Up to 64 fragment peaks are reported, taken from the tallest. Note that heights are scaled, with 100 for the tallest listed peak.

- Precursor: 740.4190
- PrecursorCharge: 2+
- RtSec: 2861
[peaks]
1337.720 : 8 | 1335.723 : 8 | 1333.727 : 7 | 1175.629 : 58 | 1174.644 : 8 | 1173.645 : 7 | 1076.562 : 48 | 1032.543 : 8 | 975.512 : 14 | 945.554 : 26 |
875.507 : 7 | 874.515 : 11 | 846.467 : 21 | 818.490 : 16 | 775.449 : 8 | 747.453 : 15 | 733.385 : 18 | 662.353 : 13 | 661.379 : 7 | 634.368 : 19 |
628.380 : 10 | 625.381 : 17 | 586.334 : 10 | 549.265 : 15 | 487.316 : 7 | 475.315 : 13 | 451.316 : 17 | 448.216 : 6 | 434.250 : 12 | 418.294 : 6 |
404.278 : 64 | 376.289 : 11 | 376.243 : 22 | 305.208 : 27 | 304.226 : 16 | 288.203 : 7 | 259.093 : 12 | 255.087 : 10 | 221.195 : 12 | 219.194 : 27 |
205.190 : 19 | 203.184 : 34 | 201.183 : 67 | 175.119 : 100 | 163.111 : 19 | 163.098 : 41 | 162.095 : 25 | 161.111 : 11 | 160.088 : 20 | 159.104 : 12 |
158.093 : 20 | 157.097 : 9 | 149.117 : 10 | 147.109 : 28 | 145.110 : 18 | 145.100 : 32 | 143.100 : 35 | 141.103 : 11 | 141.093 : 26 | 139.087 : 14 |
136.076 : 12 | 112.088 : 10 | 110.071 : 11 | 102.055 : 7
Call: [iTRAQ8plex]-VTELALTASDR
How sure: almost certain, 99%
Molecular formula: C56[13C]7H110N17[15N]O22
Theoretical neutral mass: 1478.8247 Da
Precursor mass error: -0.9 ppm
Share of listed intensity explained: 32%
Bonds covered: 8 of 10
Source protein: DNA-dependent protein kinase catalytic subunit (PRKDC, P78527)
Species: Homo sapiens
Stretches of unproven order: A8-D10
Marked peaks: y_1 (175.119) | y_4 (448.216) | y_5 (549.265) | y_6 (662.353) | y_7 (733.385) | y_8 (846.467) | y_9 (975.512) | y_10 (1076.562) | b_1 (404.278) | b_3 (634.368) | b_4 (747.453) | b_5 (818.490) | y_1-NH3 (158.093) | b_2-H2O (487.316) | a_1 (376.289) | imm E (102.055) | imm R-NH3 (112.088)

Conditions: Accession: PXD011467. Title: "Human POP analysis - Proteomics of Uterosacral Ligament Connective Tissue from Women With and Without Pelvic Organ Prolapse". The sample was prepared from Homo sapiens. Recorded for this sample: material: uterosacral ligament connective tissue. Digestion of the proteins employed trypsin. Mass spectrometer used: Q Exactive.